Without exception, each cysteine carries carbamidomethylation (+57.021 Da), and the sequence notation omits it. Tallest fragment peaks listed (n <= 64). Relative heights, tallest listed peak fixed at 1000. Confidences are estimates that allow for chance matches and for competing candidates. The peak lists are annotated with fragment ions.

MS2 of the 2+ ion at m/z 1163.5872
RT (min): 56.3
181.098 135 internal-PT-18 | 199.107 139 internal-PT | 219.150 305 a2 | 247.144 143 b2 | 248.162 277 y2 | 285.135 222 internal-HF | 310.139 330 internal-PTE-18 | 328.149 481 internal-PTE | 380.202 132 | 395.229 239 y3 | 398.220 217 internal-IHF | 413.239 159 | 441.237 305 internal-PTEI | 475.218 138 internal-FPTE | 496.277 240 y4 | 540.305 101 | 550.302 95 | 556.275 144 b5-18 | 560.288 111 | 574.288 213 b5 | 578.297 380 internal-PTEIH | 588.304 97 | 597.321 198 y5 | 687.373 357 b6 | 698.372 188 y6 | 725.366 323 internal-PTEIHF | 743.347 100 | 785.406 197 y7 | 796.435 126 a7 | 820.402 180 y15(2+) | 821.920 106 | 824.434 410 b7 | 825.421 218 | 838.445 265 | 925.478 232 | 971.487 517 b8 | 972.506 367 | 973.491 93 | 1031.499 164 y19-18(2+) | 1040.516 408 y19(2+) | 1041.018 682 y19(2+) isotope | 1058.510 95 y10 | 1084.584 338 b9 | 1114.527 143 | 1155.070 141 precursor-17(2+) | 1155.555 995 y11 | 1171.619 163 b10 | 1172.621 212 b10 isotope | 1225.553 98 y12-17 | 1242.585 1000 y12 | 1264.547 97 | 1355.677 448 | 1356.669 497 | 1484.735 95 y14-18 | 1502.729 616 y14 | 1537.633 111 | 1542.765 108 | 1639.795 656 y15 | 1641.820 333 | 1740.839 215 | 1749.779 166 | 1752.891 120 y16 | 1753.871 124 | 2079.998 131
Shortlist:
* VFPTEIHFISPSGESTTTFTK [confident]
Modifications: none
Error: +3.0 ppm
Matched intensity: 73%
Backbone bonds with an ion: 14 of 20
Order not shown by the fragments: V1-F2, P3-E5, S12-E14, T20-K21

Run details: Proteins were cut into peptides with trypsin. Precursors were fragmented using HCD.